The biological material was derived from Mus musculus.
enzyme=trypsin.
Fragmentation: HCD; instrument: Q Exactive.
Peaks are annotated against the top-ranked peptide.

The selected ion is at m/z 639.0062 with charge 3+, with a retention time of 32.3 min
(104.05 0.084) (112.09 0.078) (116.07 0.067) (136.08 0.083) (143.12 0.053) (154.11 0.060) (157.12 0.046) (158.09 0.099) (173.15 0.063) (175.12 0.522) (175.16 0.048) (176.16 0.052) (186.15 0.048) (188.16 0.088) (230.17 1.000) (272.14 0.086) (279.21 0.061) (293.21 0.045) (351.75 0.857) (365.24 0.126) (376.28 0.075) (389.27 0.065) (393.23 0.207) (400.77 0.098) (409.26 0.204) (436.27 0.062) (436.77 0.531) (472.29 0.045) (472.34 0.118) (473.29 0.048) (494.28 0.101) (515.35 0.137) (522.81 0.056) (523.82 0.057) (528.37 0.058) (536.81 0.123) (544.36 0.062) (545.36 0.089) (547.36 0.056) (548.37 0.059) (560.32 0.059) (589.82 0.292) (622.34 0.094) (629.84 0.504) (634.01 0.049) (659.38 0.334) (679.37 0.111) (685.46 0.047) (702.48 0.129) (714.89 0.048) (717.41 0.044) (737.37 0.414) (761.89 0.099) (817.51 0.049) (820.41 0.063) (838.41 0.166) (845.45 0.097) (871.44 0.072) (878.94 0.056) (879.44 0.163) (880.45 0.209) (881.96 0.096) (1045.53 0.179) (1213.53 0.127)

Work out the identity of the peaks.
{"104.05": "Imm-M", "112.09": "Imm-R-NH3", "136.08": "Imm-Y", "158.09": "y1-NH3", "175.12": "y1", "230.17": "cleaved tag", "351.75": "y4²⁺", "365.24": "a1", "393.23": "b1", "409.26": "y5²⁺", "494.28": "b2", "515.35": "y2-NH3", "528.37": "internal-AVK(+229.16)", "589.82": "y8²⁺", "622.34": "b3", "685.46": "y4-NH3", "702.48": "y4", "737.37": "b4", "761.89": "y11²⁺", "817.51": "y5", "820.41": "b5-H2O", "838.41": "b5", "1213.53": "b8"}

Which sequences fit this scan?
  (+229.16)-YTQDTMEDAVK(+229.16)R: 0.99